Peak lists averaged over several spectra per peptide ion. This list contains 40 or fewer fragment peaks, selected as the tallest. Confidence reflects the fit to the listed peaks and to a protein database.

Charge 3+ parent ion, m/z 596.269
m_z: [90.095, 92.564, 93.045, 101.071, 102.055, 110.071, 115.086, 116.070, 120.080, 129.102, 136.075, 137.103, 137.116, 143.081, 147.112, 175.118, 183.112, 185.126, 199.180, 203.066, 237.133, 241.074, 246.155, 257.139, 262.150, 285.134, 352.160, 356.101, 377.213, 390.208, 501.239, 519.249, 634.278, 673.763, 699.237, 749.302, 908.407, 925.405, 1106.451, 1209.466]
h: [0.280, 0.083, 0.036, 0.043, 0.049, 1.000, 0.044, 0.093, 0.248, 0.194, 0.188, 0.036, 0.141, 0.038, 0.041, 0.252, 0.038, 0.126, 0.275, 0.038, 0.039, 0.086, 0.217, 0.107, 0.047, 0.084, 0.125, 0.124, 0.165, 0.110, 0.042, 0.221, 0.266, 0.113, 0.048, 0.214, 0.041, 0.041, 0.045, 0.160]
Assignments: 175.118: y1 +R, 262.150: y2 +S, 390.208: y3 +Q, 519.249: y4 +E, 634.278: y5 +D, 749.302: y6 +D, 1106.451: y9 +DEI, 1209.466: y10 +C, 673.763: y11^2 +H, 925.405: b8, 501.239: y4-H2O, 199.180: a2, 237.133: internal VH, 241.074: internal HC, 352.160: internal DVH, 356.101: internal HCD, 101.071: imm(Q), 102.055: imm(E), 110.071: imm(H)
Suggested sequence: LIDVHCDEIDDEQSR
Posterior probability: 99%
Modified residues: none
Bond coverage: 10 of 14
Species: Escherichia coli
Stretches of unproven order: L1-V4, D7-E8

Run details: Taxonomy: Escherichia coli. How were the ions fragmented? By HCD.